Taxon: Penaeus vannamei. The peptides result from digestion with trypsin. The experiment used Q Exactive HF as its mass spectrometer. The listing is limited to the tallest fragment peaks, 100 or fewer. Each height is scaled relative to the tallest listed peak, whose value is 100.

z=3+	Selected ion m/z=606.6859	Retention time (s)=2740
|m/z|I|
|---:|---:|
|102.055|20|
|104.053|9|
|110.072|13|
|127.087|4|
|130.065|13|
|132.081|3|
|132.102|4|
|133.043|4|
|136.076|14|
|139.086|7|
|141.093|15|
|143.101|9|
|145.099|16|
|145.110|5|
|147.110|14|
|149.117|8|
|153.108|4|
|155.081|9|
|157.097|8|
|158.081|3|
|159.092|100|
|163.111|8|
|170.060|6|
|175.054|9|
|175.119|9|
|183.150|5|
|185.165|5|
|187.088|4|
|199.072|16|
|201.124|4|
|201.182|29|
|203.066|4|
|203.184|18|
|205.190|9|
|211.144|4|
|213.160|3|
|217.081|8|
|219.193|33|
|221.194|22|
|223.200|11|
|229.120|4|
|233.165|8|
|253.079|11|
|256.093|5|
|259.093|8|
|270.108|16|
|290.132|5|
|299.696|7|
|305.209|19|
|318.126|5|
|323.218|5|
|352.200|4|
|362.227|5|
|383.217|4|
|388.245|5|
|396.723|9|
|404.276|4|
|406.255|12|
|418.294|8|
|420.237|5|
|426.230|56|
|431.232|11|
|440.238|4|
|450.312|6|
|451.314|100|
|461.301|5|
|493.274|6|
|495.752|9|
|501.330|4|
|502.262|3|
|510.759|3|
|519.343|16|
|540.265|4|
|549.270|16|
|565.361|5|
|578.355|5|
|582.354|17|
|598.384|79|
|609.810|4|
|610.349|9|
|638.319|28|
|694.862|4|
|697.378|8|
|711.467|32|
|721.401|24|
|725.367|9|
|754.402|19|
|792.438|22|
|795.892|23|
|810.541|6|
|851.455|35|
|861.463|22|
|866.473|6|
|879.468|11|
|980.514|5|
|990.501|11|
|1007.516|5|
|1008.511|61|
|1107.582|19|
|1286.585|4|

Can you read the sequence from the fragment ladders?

Precursor (3+) at m/z 606.6859: neutral mass 1817.036 Da.

Here is the y series, read from the C-terminus and starting from water plus a proton (19.018):
y1 451.314: +432.296 = K(+304.21)
y2 598.384: +147.070 = F
y3 711.467: +113.083 = L/I
y4 810.541: +99.074 = V
Last y -> MH+ (whole peptide): 1007.50 = an open gap

Starting from a proton (1.007), the b series reads from the N-terminus:
b1 406.255: +405.248 = T with the terminal +304.21
b2 519.343: +113.088 = L/I
b4 721.401: +202.058 = a mass that would fit A + M, or D + S
b5 792.438: +71.037 = A
b6 879.468: +87.030 = S
b7 1008.511: +129.043 = E
b8 1107.582: +99.071 = V
From the last b ion up to MH+ less water: 692.45 = an open gap

Reading, N- to C-terminus: [+304.2054]-TL<gap 202.058>ASEVLFK[+304.2054] (unresolved stretches are given as masses). Any L could be I.

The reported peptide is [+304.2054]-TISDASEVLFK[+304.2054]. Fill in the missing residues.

SD weighs 202.059, for the gap of 202.058.
Its calculated mass is 1817.040 Da, and the precursor gives 1817.036.

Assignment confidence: 0.99
What each peak is:
102.06,E immonium
299.70,y2++
305.21,intact tag
406.26,b1
451.31,y1
501.33,b2-H2O
519.34,b2
598.38,y2
711.47,y3
721.40,b4
792.44,b5
810.54,y4
861.46,b6-H2O
879.47,b6
980.51,a7
990.50,b7-H2O
1008.51,b7
1107.58,b8